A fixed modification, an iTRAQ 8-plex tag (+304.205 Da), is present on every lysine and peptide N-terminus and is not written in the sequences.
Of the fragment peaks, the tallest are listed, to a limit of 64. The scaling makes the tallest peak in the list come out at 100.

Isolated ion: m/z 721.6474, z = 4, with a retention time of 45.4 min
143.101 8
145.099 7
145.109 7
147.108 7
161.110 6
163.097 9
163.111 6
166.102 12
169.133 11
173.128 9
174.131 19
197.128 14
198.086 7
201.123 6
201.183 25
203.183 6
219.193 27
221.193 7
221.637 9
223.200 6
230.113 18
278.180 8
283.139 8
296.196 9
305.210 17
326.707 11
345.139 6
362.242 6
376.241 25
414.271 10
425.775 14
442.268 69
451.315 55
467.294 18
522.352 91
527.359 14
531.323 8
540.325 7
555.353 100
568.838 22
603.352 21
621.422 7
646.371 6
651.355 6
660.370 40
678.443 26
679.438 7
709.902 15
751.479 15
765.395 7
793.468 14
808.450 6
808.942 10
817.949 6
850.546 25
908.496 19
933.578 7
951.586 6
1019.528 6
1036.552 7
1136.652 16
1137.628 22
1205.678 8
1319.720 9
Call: HIPVVTQGS(-18.01)NVQSLTQDDGVAK [probable, 90%]
Theoretical neutral mass: 2882.5711 Da; Error: -3.7 ppm; Protein: Complement C3 (C3, Q2UVX4); Protein positions: 385-406; Taxon: Bos taurus; Residues the ladder does not order: Q12-T15
Interpreted peaks:
555.353 → b2
522.352 → y2
442.268 → b1
451.315 → y1
660.370 → b10(2+)
678.443 → y4
376.241 → b4(2+)
850.546 → b5
568.838 → b8(2+)
603.352 → b9(2+)
908.496 → y6
467.294 → b6-H2O(2+)
230.113 → int(TQ)
305.210 → cleaved tag
1136.652 → b8
751.479 → b4
709.902 → b11(2+)
793.468 → y5
425.775 → b5(2+)
197.128 → int(PV)
527.359 → a2
169.133 → int(PV-CO)
326.707 → b3(2+)
808.942 → b13-NH3(2+)
414.271 → a1
221.637 → b1(2+)
296.196 → int(PVV)
1319.720 → b10
173.128 → int(VT-CO)
531.323 → b7-H2O(2+)
1205.678 → b9
278.180 → b2(2+)
283.139 → int(S(-18.01)NV)
621.422 → y3
933.578 → b6-H2O
540.325 → b7(2+)
1036.552 → y7
1019.528 → y7-NH3
345.139 → int(TQD)
951.586 → b6
808.450 → b13-H2O(2+)
651.355 → b10-H2O(2+)
201.123 → int(VT)

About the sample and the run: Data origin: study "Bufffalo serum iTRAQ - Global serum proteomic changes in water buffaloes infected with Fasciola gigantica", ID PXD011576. The sample analysed here came from Bos taurus. The sample: material: serum; extract: abundant protein depletion (ProteoMiner), tryptic peptides. The digestion used trypsin. Spectra were acquired by HCD fragmentation; the instrument was LTQ Orbitrap.